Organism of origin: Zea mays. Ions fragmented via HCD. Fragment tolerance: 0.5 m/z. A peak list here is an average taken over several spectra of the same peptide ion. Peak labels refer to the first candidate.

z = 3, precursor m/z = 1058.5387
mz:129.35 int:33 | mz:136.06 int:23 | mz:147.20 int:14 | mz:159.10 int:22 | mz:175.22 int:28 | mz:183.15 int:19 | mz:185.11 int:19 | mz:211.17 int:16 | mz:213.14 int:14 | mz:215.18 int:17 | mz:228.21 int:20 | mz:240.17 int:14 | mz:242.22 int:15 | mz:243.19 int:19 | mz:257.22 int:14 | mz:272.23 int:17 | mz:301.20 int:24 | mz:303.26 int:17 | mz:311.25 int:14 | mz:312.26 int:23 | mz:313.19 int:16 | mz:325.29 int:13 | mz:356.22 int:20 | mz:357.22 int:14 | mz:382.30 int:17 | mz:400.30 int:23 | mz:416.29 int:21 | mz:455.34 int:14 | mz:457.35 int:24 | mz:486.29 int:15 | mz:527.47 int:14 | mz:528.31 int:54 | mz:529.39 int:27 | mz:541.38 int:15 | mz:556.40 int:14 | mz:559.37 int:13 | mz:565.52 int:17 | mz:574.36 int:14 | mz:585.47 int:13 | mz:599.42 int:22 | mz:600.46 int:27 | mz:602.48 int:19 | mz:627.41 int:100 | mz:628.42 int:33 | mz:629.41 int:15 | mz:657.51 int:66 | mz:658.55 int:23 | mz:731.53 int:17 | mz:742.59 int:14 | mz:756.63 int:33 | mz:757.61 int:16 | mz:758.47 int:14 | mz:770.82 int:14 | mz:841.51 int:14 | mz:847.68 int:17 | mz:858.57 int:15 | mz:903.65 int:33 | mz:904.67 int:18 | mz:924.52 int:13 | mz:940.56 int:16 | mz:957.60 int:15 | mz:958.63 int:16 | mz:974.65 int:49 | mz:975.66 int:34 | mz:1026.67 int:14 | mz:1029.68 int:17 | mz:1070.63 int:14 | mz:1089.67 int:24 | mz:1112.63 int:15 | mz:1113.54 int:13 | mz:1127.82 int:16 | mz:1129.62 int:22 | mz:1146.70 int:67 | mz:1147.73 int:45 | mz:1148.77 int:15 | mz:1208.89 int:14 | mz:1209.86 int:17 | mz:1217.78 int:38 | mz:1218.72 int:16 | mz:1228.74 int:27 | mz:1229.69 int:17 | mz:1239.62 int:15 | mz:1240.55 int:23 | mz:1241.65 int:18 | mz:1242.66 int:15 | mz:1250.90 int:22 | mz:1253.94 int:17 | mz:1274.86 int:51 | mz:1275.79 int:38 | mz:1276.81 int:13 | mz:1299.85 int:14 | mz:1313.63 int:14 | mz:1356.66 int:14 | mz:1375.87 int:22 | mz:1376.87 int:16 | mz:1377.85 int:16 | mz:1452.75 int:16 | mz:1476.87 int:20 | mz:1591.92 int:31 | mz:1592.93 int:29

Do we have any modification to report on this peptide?
Yes, namely acetylation on K10.

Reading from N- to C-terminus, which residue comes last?
Arginine (R)

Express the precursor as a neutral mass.
By the relation M = (m/z − 1.00728) × 3, M is 3172.594 Da.

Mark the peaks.
175.22 → y1
303.26 → y2
416.29 → y3
600.46 → y5
657.51 → y6
756.63 → y7
903.65 → y8
974.65 → y9
1089.67 → y10
1146.70 → y11
1217.78 → y12
1274.86 → y13
1375.87 → y14
1476.87 → y15
1591.92 → y16
400.30 → b3
457.35 → b4
528.31 → b5
627.41 → b6
958.63 → b9
742.59 → b13²⁺
1209.86 → b23²⁺
382.30 → b3-H2O
940.56 → b9-H2O
599.42 → a6
628.42 → b6 13C
658.55 → y6 13C
757.61 → y7 13C
904.67 → y8 13C
975.66 → y9 13C
1147.73 → y11 13C
1218.72 → y12 13C
1275.79 → y13 13C
1376.87 → y14 13C
1592.93 → y16 13C

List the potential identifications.
DFHGAVPSFK(ac)VQQVDTTGAGDAFVGALLQR 0.99